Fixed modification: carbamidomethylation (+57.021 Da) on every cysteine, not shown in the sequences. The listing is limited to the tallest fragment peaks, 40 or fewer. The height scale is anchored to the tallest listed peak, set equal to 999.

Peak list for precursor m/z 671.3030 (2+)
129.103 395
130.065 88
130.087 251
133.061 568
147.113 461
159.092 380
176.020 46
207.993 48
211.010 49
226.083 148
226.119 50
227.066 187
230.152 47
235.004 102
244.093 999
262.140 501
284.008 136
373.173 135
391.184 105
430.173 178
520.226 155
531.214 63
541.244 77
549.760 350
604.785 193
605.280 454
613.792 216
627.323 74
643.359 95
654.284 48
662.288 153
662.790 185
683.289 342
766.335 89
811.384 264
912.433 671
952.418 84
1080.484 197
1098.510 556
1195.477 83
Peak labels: y1 +K (147.113); y2 +D (262.140); y3 +E (391.184); y4 +E (520.226); y5 +Y (683.289); y6 +K (811.384); y7 +T (912.433); y8 +W (1098.510); y8++ (549.760); y9++ +Q (613.792); b2 +DQ (244.093); b3 +W (430.173); y1-H2O (129.103); y1-NH3 (130.087); y3-H2O (373.173); y8-NH3++ (541.244); y9-H2O++ (604.785); y9-NH3++ (605.280); b2-H2O (226.083); b2-NH3 (227.066); parent-NH3++ (662.790); internal TK (230.152); immonium W (159.092)
Sequence: DQWTKYEEDK
Confidence: almost certain
Close rivals: n/a
Modifications: none; Formula: C59H84N14O22; Theoretical neutral mass: 1340.5885 Da; Intensity explained: 79%; Bonds covered: 9 of 9; Residues the ladder does not order: none

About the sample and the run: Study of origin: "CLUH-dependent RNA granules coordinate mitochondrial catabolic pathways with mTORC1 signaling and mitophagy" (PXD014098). Sample from Mus musculus. Experimental condition: material: primary hepatocytes; genotype: liver-specific Cluh knockout. Proteins were proteolysed with trypsin. Acquisition details: instrument Q Exactive, fragmentation HCD.